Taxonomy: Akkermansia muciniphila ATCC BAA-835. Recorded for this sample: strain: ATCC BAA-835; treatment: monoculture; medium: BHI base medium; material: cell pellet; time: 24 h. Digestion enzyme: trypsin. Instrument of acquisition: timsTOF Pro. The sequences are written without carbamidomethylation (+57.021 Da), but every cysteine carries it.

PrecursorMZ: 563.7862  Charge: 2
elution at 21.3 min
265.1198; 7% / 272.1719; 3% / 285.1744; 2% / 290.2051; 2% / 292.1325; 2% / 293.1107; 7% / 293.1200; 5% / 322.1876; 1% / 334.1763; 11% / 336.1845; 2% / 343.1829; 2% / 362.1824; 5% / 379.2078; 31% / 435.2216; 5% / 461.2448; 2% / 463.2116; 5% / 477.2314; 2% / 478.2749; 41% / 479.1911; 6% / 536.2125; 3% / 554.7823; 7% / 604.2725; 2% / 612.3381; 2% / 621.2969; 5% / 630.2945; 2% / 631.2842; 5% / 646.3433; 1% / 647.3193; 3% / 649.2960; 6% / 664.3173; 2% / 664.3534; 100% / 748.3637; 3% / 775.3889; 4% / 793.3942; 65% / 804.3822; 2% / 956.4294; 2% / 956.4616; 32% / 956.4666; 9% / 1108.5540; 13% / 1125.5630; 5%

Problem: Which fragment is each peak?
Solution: 322.1876 (y2 +FR); 379.2078 (y3 +G); 478.2749 (y4 +V); 664.3534 (y5 +W); 793.3942 (y6 +E); 956.4616 (y7 +Y); 334.1763 (b3 +GLY); 463.2116 (b4 +E); 649.2960 (b5 +W); 748.3637 (b6 +V); 362.1824 (y3-17); 461.2448 (y4-17); 647.3193 (y5-17); 775.3889 (y6-18); 631.2842 (b5-18); 435.2216 (a4); 621.2969 (a5); 554.7823 (prec-18^2); 265.1198 (internal YE-28); 293.1107 (internal YE); 479.1911 (internal YEW)

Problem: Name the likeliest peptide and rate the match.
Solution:
1) GLYEWVGFR (prob. 0.99)

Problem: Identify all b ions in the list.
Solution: b3, b4, b5 and b6.

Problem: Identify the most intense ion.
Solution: The ion observed at m/z 664.3534 is y5. It represents the last 5 residues (WVGFR), charge 1+.

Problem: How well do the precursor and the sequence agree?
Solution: Expected m/z 563.7876; deviation -2.6 ppm.

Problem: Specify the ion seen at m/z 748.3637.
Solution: The signal at m/z 748.3637 corresponds to b6, namely the first 6 residues (GLYEWV), charge 1+.